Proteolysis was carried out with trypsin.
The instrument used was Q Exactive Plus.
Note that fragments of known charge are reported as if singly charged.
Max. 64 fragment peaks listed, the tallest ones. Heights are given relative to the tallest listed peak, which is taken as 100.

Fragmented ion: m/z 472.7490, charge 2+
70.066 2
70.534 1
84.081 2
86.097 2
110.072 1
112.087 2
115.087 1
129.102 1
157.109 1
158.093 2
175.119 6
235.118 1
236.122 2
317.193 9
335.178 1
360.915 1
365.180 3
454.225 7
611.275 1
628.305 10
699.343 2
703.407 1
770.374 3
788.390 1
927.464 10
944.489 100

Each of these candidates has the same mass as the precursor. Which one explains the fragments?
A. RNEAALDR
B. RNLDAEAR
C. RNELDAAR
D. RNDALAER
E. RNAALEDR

RNELDAAR, choice C. The matched b and y ions number 4 for A, 4 for B, 6 for C, 3 for D and 3 for E.

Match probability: 99%
Annotated peaks:
944.49 precursor
628.31 b5
317.19 y3
175.12 y1
770.37 b7
158.09 y1-NH3
699.34 b6
86.10 Imm-L/I
112.09 Imm-R-NH3
611.28 b5-NH3
157.11 y1-H2O
788.39 y7